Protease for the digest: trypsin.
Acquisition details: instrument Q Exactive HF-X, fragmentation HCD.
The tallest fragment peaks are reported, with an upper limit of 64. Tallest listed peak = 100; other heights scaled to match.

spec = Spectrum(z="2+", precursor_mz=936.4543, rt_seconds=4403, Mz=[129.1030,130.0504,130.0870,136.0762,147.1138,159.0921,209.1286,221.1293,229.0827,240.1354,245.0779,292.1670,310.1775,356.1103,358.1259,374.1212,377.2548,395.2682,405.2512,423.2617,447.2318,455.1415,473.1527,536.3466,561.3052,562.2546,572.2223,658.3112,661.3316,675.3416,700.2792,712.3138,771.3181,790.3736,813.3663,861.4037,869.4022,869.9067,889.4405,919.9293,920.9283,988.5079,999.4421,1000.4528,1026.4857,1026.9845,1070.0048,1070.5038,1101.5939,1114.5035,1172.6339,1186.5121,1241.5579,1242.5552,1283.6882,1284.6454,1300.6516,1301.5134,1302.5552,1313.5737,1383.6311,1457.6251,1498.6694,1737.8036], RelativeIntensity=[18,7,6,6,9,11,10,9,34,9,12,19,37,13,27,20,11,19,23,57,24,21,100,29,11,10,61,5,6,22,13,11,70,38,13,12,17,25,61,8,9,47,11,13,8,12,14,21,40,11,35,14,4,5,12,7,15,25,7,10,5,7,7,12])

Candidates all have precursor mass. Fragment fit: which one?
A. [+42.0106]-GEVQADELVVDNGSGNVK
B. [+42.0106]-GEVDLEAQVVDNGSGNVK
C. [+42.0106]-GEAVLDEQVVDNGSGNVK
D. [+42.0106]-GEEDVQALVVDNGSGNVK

Candidate D, [+42.0106]-GEEDVQALVVDNGSGNVK. Number of matched b and y ions: 9 for A, 7 for B, 7 for C and 14 for D.

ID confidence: 99%
Ion assignments: y1 = 147.1138, y6 = 561.3052, y7 = 675.3416, y8 = 790.3736, y9 = 889.4405, y10 = 988.5079, y11 = 1101.5939, y12 = 1172.6339, b2 = 229.0827, b3 = 358.1259, b4 = 473.1527, b5 = 572.2223, b6 = 700.2792, b7 = 771.3181, y1-H2O = 129.1030, y1-NH3 = 130.0870, y7-NH3 = 658.3112, b4-H2O = 455.1415, ED internal = 245.0779, EED-H2O internal = 356.1103, EED internal = 374.1212